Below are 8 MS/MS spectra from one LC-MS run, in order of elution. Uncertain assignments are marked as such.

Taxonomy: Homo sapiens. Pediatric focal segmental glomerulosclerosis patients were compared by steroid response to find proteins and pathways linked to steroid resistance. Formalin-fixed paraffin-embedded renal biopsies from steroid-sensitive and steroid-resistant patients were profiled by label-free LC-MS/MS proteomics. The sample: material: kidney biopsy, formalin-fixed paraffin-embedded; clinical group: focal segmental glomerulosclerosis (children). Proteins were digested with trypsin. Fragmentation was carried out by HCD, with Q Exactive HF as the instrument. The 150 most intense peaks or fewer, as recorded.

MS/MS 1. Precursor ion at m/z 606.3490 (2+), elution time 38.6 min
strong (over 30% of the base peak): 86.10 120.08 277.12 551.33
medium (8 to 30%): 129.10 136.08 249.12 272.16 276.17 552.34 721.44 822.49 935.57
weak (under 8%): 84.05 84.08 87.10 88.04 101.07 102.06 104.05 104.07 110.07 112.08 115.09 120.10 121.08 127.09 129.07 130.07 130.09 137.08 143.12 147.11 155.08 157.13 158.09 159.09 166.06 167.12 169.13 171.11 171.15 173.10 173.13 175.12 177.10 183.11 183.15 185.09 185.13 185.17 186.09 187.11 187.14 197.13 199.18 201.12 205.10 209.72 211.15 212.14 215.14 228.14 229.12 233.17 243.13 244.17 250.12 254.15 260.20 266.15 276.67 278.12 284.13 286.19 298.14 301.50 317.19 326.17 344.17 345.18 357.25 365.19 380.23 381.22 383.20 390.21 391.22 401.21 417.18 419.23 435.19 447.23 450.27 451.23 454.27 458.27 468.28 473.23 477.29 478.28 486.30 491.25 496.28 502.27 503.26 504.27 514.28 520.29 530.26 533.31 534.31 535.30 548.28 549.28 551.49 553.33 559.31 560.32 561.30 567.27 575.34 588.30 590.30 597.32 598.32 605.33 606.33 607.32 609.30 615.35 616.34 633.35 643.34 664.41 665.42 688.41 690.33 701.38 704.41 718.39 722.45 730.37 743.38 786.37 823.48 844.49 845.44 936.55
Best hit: unknown

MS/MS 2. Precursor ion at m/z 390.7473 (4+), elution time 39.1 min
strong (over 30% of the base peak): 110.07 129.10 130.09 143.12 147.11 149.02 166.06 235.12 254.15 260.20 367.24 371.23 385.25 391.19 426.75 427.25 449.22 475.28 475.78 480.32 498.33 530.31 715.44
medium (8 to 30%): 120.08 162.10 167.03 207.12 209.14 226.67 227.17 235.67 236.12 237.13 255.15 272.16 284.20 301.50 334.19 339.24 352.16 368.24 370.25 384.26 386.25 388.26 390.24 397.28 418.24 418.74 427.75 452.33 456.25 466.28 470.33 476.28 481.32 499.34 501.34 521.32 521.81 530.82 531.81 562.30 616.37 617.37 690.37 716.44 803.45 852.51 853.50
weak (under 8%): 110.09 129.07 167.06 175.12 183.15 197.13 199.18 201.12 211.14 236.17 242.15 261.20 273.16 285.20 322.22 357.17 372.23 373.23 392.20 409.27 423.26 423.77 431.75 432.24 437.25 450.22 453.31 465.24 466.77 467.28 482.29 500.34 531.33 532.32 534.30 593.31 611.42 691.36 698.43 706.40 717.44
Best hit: EK[+14.0157]LILPHVDIQLK
Est. probability: 65%
Other contenders: E[+14.0157]KLILPHVDIQLK - 25%
Labelled peaks, assuming the first: 147.11 [y1] | 260.20 [y2] | 388.26 [y3] | 501.34 [y4] | 616.37 [y5] | 715.44 [y6] | 852.51 [y7] | 426.75 [y7 2+] | 475.28 [y8 2+] | 531.81 [y9 2+] | 272.16 [b2] | 385.25 [b3] | 498.33 [b4] | 611.42 [b5] | 423.26 [b7 2+] | 530.31 [b9 2+] | 129.10 [y1-H2O] | 130.09 [y1-NH3] | 370.25 [y3-H2O] | 371.23 [y3-NH3] | 418.24 [y7-NH3 2+] | 466.28 [y8-H2O 2+] | 466.77 [y8-NH3 2+] | 254.15 [b2-H2O] | 367.24 [b3-H2O] | 480.32 [b4-H2O] | 521.32 [b9-H2O 2+] | 698.43 [b12-H2O 2+] | 470.33 [a4] | 207.12 [int. PH-CO] | 235.12 [int. PH] | 352.16 [int. HVD] | 449.22 [int. PHVD] | 562.30 [int. PHVDI] | 110.07 [imm H] | 236.12 [int. PH iso1] | 261.20 [y2 iso1] | 273.16 [b2 iso1] | 368.24 [b3-H2O iso1] | 386.25 [b3 iso1] | 423.77 [b7 2+ iso1] | 427.25 [y7 2+ iso1] | 467.28 [y8-NH3 2+ iso1] | 475.78 [y8 2+ iso1] | 476.28 [y8 2+ iso2] | 499.34 [b4 iso1] | 500.34 [b4 iso2] | 532.32 [y9 2+ iso1] | 617.37 [y5 iso1] | 716.44 [y6 iso1] | 717.44 [y6 iso2]

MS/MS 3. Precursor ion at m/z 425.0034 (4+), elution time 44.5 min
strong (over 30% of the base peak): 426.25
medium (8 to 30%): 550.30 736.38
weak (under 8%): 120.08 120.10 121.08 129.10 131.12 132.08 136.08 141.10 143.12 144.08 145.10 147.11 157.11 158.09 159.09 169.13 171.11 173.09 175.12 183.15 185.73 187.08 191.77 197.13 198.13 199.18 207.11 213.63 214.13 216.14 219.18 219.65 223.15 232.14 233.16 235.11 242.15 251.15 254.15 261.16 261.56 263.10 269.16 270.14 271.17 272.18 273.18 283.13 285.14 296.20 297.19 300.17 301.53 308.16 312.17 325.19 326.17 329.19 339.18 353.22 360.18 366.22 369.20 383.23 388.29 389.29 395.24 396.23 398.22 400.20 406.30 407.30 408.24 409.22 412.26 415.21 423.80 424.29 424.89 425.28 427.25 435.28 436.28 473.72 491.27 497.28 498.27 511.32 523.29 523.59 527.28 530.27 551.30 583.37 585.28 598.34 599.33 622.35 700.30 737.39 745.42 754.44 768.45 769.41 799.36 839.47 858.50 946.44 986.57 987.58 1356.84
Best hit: SKPVVSFIAGLTAPPGR
Est. probability: 99%
Other contenders: none
Labelled peaks: 175.12 [y1] | 232.14 [y2] | 329.19 [y3] | 213.63 [y4 2+] | 497.28 [y5] | 768.45 [y8] | 839.47 [y9] | 216.14 [b2] | 412.26 [b4] | 511.32 [b5] | 598.34 [b6] | 745.42 [b7] | 858.50 [b8] | 986.57 [b10] | 157.11 [y1-H2O] | 158.09 [y1-NH3] | 312.17 [y3-NH3] | 408.24 [y4-H2O] | 409.22 [y4-NH3] | 242.15 [int. IAG] | 270.14 [int. TAP] | 296.20 [int. PVV] | 383.23 [int. PVVS] | 424.29 [int. KPVV] | 120.08 [imm F] | 121.08 [imm F iso1]

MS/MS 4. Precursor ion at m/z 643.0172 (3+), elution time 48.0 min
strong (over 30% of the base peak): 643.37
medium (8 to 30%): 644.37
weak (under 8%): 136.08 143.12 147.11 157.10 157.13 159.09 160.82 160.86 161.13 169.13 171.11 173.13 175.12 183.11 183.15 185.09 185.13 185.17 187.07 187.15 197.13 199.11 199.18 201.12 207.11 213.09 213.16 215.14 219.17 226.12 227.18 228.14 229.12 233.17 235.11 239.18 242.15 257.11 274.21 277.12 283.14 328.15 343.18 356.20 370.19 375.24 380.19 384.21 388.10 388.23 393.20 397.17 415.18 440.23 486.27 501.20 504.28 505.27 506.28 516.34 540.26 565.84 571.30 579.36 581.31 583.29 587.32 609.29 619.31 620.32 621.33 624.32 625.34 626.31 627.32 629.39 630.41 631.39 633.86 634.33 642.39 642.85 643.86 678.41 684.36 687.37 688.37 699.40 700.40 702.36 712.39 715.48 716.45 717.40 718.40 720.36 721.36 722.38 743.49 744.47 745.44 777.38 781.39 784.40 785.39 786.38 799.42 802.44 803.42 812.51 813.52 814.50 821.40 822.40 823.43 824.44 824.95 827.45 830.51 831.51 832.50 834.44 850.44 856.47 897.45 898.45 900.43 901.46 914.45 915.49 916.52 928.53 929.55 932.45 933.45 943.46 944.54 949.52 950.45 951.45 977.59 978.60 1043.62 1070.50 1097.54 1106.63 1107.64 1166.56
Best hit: no peptide assigned

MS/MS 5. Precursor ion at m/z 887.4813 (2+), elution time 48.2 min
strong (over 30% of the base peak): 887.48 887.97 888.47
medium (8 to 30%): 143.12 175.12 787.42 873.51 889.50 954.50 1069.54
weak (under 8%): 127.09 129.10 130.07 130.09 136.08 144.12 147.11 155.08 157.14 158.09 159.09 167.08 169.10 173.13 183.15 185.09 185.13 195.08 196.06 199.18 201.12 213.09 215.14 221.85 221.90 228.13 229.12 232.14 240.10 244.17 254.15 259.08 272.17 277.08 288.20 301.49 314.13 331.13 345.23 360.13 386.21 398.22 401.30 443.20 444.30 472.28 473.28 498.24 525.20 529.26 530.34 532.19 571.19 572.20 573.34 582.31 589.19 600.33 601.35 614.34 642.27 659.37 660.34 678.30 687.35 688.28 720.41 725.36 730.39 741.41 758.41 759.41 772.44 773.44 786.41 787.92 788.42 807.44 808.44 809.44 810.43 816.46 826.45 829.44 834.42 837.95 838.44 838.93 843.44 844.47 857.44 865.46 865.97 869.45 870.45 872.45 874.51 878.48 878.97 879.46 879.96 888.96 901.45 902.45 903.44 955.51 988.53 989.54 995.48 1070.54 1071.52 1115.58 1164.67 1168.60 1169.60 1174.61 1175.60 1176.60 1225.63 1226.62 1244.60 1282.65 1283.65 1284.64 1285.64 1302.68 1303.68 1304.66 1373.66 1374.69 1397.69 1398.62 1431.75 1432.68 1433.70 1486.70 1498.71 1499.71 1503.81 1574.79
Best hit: VTK[+14.0157]EQWDTIEELIR
Est. probability: 65%
Other contenders: VTKE[+14.0157]QWDTIEELIR - 25%
Labelled peaks, assuming the first: 175.12 [y1] | 288.20 [y2] | 530.34 [y4] | 659.37 [y5] | 873.51 [y7] | 988.53 [y8] | 1174.61 [y9] | 1302.68 [y10] | 787.42 [y12 2+] | 837.95 [y13 2+] | 201.12 [b2] | 472.28 [b4] | 600.33 [b5] | 786.41 [b6] | 901.45 [b7] | 1115.58 [b9] | 1244.60 [b10] | 1373.66 [b11] | 687.35 [b11 2+] | 158.09 [y1-NH3] | 1285.64 [y10-NH3] | 829.44 [y13-NH3 2+] | 173.13 [a2] | 878.48 [prec-H2O 2+] | 887.48 [prec 2+] | 159.09 [imm W] | 473.28 [b4 iso1] | 874.51 [y7 iso1] | 878.97 [prec-H2O 2+ iso1] | 887.97 [prec 2+ iso1] | 888.47 [prec 2+ iso2] | 902.45 [b7 iso1] | 989.54 [y8 iso1] | 1303.68 [y10 iso1]

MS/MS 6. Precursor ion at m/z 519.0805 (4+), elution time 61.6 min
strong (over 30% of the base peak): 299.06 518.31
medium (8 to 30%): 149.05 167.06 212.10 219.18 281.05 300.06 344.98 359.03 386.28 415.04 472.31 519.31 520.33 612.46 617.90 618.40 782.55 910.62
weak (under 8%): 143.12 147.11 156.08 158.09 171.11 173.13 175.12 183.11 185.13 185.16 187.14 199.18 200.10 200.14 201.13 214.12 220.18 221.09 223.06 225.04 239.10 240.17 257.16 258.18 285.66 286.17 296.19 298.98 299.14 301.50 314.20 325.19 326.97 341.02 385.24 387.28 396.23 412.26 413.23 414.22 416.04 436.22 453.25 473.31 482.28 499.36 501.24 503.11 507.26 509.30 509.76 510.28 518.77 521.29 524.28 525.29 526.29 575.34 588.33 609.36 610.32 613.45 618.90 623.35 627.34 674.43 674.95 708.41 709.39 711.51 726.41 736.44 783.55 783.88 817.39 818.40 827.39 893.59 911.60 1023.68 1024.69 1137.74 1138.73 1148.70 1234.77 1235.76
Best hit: VTIAQGGVLPNIQAVLLPK[+14.0157]K
Est. probability: 85%
Other contenders: none of these - 15%
Labelled peaks: 147.11 [y1] | 386.28 [y3] | 499.36 [y4] | 612.46 [y5] | 711.51 [y6] | 782.55 [y7] | 910.62 [y8] | 1023.68 [y9] | 1137.74 [y10] | 1234.77 [y11] | 617.90 [y11 2+] | 412.26 [y11 3+] | 674.43 [y12 2+] | 201.13 [b2] | 385.24 [b4] | 627.34 [b7] | 726.41 [b8] | 185.13 [y3-NH3 2+] | 893.59 [y8-NH3] | 183.11 [b2-H2O] | 296.19 [b3-H2O] | 610.32 [b7-NH3] | 708.41 [b8-H2O] | 709.39 [b8-NH3] | 173.13 [a2] | 214.12 [int. GGV] | 325.19 [int. LPN] | 453.25 [int. PNIQ] | 387.28 [y3 iso1] | 618.40 [y11 2+ iso1] | 1024.69 [y9 iso1]

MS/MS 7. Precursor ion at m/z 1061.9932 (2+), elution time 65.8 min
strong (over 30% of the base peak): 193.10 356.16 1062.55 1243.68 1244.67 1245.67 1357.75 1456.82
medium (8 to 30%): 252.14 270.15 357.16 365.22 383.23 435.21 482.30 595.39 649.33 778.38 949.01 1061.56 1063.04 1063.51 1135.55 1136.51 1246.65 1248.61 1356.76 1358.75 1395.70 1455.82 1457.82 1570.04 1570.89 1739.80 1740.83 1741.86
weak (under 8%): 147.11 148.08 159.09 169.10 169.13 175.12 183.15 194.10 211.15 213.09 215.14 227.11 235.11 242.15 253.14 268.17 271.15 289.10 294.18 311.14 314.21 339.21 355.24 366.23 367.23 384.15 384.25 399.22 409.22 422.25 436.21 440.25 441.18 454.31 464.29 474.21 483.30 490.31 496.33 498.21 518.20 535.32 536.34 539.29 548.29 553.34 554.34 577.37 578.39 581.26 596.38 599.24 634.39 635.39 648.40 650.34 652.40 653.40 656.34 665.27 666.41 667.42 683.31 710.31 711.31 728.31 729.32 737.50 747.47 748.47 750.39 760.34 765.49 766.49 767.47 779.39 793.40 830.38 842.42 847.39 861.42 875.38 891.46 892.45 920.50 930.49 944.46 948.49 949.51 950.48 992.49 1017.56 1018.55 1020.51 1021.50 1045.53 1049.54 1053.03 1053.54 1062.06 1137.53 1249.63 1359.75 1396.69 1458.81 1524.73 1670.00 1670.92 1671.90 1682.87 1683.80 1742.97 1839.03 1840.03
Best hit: [+57.0215]-YYGGTEFIDELETLC[+57.0215]QK
Est. probability: 75%
Other contenders: none of these - 25%
Labelled peaks: 147.11 [y1] | 435.21 [y3] | 548.29 [y4] | 649.33 [y5] | 778.38 [y6] | 891.46 [y7] | 1020.51 [y8] | 1135.55 [y9] | 1248.61 [y10] | 1395.70 [y11] | 1524.73 [y12] | 1739.80 [y15] | 441.18 [b3] | 498.21 [b4] | 599.24 [b5] | 875.38 [b7] | 861.42 [y15-H2O 2+] | 193.10 [a1] | 356.16 [a2] | 194.10 [a1 iso1] | 357.16 [a2 iso1] | 436.21 [y3 iso1] | 650.34 [y5 iso1]

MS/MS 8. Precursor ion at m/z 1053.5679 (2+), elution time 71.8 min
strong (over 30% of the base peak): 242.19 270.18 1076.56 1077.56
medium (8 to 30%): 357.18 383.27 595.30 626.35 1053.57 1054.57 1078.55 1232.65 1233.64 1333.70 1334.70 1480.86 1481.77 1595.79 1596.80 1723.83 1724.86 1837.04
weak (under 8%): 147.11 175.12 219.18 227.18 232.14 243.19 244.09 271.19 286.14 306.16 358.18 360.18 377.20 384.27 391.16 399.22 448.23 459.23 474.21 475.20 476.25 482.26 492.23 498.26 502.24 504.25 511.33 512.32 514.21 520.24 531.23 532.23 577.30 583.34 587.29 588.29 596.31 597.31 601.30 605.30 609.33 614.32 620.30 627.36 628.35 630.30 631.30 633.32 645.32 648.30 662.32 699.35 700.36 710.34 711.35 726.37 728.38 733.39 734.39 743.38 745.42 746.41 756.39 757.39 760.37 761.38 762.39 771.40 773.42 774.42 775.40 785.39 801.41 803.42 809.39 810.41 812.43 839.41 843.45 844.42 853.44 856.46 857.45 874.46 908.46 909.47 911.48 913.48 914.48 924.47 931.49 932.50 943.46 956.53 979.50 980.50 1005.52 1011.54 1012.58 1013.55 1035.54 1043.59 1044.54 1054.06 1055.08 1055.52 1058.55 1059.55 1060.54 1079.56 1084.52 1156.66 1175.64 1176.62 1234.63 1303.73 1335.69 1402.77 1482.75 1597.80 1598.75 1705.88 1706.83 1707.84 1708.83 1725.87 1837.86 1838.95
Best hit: [+57.0215]-VILQDFTGVPAVVDFAAMR
Est. probability: 75%
Other contenders: none of these - 25%
Labelled peaks: 175.12 [y1] | 306.16 [y2] | 377.20 [y3] | 448.23 [y4] | 595.30 [y5] | 710.34 [y6] | 809.39 [y7] | 908.46 [y8] | 979.50 [y9] | 1076.56 [y10] | 1175.64 [y11] | 1232.65 [y12] | 1333.70 [y13] | 1595.79 [y15] | 1723.83 [y16] | 270.18 [b2] | 383.27 [b3] | 511.33 [b4] | 626.35 [b5] | 773.42 [b6] | 874.46 [b7] | 931.49 [b8] | 360.18 [y3-NH3] | 1058.55 [y10-H2O] | 1059.55 [y10-NH3] | 1706.83 [y16-NH3] | 609.33 [b5-NH3] | 756.39 [b6-NH3] | 856.46 [b7-H2O] | 857.45 [b7-NH3] | 913.48 [b8-H2O] | 1013.55 [b9-NH3] | 242.19 [a2] | 745.42 [a6] | 1044.54 [prec-H2O 2+] | 227.18 [int. IL] | 244.09 [int. QD] | 357.18 [int. LQD] | 391.16 [int. QDF] | 504.25 [int. LQDF] | 243.19 [a2 iso1] | 271.19 [b2 iso1] | 358.18 [int. LQD iso1] | 384.27 [b3 iso1] | 596.31 [y5 iso1] | 597.31 [y5 iso2] | 627.36 [b5 iso1] | 628.35 [b5 iso2] | 757.39 [b6-NH3 iso1] | 774.42 [b6 iso1] | 909.47 [y8 iso1] | 914.48 [b8-H2O iso1] | 932.50 [b8 iso1] | 980.50 [y9 iso1] | 1077.56 [y10 iso1] | 1078.55 [y10 iso2] | 1079.56 [y10 iso3] | 1334.70 [y13 iso1] | 1596.80 [y15 iso1] | 1597.80 [y15 iso2] | 1707.84 [y16-NH3 iso1] | 1708.83 [y16-NH3 iso2]